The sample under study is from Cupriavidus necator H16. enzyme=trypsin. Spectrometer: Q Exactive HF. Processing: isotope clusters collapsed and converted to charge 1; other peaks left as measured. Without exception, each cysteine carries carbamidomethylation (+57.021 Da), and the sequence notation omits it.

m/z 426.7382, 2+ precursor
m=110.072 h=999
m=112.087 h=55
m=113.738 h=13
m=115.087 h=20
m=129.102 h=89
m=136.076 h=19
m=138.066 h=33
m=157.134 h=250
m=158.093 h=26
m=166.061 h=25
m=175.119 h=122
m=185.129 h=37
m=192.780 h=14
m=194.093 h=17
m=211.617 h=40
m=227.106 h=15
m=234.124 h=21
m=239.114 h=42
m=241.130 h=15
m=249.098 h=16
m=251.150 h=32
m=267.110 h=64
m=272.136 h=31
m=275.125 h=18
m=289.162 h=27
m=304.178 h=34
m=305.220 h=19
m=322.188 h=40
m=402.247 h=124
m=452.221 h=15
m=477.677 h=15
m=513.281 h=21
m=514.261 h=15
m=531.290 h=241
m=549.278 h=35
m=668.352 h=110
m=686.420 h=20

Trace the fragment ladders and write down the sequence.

The 2+ precursor ion, m/z 426.7382, has neutral mass 851.462 Da.

Reading from the C-terminal end, the y series starts at water plus a proton (19.018):
y1 175.119: +156.101 = R
y2 289.162: +114.043 = N
y3 402.247: +113.085 = L/I
y4 531.290: +129.043 = E
y5 668.352: +137.062 = H
From the final y ion to the whole peptide (MH+): 184.12 = a gap, perhaps A + L/I

b series from the N-terminal end, starting value H+ (1.007):
b2 185.129: +184.122 = a gap, perhaps A + L/I
b3 322.188: +137.059 = H

Partial sequence: <gap 184.122>HELNR. Read L as L or I.

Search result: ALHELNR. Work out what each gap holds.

- AL: calculated 184.121, observed 184.122
Calculated mass 851.461 Da; observed 851.462 Da.

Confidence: very strong
Peak identities:
110.072 Imm-H
112.087 Imm-R-NH3
157.134 a2
158.093 y1-NH3
175.119 y1
185.129 b2
239.114 int. HE-CO
249.098 int. HE-H2O
251.150 int. LH
267.110 int. HE
272.136 y2-NH3
289.162 y2
304.178 b3-H2O
322.188 b3
402.247 y3
513.281 y4-H2O
514.261 y4-NH3
531.290 y4
668.352 y5